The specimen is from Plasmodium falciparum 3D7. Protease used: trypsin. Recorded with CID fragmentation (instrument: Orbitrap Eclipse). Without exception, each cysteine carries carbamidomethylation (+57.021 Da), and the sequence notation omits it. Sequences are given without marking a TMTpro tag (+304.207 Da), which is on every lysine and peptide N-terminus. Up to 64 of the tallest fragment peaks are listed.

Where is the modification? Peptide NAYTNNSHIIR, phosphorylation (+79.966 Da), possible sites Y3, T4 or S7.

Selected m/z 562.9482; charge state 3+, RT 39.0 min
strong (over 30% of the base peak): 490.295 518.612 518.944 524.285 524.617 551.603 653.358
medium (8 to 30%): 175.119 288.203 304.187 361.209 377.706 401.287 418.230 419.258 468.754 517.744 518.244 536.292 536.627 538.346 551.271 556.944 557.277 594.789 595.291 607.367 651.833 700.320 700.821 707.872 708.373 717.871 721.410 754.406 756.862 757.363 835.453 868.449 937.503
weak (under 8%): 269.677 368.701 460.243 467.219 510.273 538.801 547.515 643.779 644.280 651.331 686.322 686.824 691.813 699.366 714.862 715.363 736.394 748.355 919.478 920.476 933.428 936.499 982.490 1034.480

Supporting ion data: y7²⁺ at 467.219, b4 at 754.406 and b5 at 868.449. Fit: S7, not T4. ion(s): b3 at 653.358, b4 at 754.406 and b5 at 868.449 | fits: S7 | does not fit: Y3. Modification site S7, peptide NAYTNNS[+79.9663]HIIR.

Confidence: confident
Fragment matches:
m/z 175.119: y1
m/z 269.677: y4²⁺
m/z 288.203: y2
m/z 304.187: y5-H3PO4²⁺
m/z 361.209: y6-H3PO4²⁺
m/z 401.287: y3
m/z 418.230: y7-H3PO4²⁺
m/z 419.258: b1
m/z 467.219: y7²⁺
m/z 468.754: y8-H3PO4²⁺
m/z 490.295: b2
m/z 517.744: y8²⁺
m/z 518.244: y8²⁺ isotope
m/z 538.346: y4
m/z 556.944: prec-H2O³⁺
m/z 557.277: prec-NH3³⁺
m/z 594.789: b8-H3PO4²⁺
m/z 595.291: b8-H3PO4²⁺ isotope
m/z 607.367: y5-H3PO4
m/z 643.779: b8²⁺
m/z 644.280: b8²⁺ isotope
m/z 651.331: b9-H3PO4²⁺
m/z 653.358: b3
m/z 691.813: b9-NH3²⁺
m/z 700.320: b9²⁺
m/z 700.821: b9²⁺ isotope
m/z 707.872: b10-H3PO4²⁺
m/z 708.373: b10-H3PO4²⁺ isotope
m/z 721.410: y6-H3PO4
m/z 736.394: b4-H2O
m/z 748.355: b10-NH3²⁺
m/z 754.406: b4
m/z 756.862: b10²⁺
m/z 757.363: b10²⁺ isotope
m/z 835.453: y7-H3PO4
m/z 868.449: b5
m/z 933.428: y7
m/z 936.499: y8-H3PO4
m/z 937.503: y8-H3PO4 isotope
m/z 982.490: b6
m/z 1034.480: y8